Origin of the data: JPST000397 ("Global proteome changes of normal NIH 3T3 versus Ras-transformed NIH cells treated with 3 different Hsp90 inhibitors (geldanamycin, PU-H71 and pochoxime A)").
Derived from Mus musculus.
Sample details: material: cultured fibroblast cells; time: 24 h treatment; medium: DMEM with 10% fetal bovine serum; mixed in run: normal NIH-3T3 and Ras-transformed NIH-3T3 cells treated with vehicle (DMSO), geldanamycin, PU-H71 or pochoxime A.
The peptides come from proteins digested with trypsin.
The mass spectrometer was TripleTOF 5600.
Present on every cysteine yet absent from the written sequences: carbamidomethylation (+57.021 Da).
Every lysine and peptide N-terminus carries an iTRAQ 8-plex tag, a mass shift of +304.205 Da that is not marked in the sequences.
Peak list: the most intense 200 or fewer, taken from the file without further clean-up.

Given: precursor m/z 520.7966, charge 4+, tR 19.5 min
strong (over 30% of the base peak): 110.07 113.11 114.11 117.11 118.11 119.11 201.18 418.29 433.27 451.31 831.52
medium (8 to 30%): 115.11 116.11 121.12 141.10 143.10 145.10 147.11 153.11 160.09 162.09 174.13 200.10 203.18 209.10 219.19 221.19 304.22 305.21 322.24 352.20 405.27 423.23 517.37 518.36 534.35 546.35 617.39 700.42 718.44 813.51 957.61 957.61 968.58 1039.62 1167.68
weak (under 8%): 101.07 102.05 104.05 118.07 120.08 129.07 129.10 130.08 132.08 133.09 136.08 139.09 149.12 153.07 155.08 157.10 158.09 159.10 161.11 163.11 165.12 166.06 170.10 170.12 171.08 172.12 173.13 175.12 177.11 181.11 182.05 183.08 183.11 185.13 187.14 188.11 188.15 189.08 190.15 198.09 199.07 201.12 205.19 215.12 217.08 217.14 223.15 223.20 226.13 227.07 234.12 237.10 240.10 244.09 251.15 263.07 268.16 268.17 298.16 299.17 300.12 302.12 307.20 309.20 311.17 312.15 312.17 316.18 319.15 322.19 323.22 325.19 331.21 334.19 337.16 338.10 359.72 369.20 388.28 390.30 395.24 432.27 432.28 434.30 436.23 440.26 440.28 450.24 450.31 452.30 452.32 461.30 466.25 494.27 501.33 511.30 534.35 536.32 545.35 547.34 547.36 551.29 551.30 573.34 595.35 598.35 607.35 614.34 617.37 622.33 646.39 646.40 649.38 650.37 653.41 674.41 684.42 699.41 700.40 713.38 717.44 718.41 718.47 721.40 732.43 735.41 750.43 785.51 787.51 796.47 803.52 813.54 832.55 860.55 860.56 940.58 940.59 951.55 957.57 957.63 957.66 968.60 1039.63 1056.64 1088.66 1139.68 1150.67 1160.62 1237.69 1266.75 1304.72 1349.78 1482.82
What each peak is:
* 101.07 = immonium Q
* 104.05 = immonium M
* 110.07 = immonium H
* 113.11 = reporter ion
* 114.11 = reporter ion
* 115.11 = reporter ion
* 116.11 = reporter ion
* 117.11 = reporter ion
* 118.11 = reporter ion
* 119.11 = reporter ion
* 121.12 = reporter ion
* 299.17 = internal AQV
* 305.21 = cleaved tag
* 334.19 = internal TLH-H2O
* 337.16 = internal HAQ
* 352.20 = internal TLH
* 405.27 = a1
* 423.23 = internal ATLH
* 433.27 = b1
* 434.30 = y1-NH3
* 436.23 = internal HAQV
* 450.24 = internal LHAQ
* 451.31 = y1
* 511.30 = b7-H2O²⁺
* 518.36 = a2
* 534.35 = y2-CH4SO
* 546.35 = b2
* 598.35 = y2
* 617.39 = b3
* 649.38 = y3-CH4SO
* 700.42 = b4-H2O
* 713.38 = y3
* 718.44 = b4
* 750.43 = y4-CH4SO
* 803.52 = a5
* 813.51 = b5-H2O
* 831.52 = b5
* 940.58 = a6
* 951.55 = b6-NH3
* 968.58 = b6
* 1039.62 = b7
* 1139.68 = a8
* 1167.68 = b8
* 1266.75 = b9
* 1349.78 = b10-H2O
* 1482.82 = b11
Proposed peptide: QIATLHAQVTDM(+15.99)K, confident
PTMs: oxidation on M12 | Precursor error: -1.7 ppm | Intensity explained: 48% | Backbone bonds with an ion: 12 of 12 | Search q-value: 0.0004 | Taxon: Mus musculus | Precursor neutral mass: 2079.157 Da
Another precursor seems to contribute: IVEQDTMPPKGVR, charge 4, m/z 520.30; its peaks: y1 175.12, y3 331.21, b3 646.40, y5 860.56, y6 957.61, y7 1088.66, y9 1304.72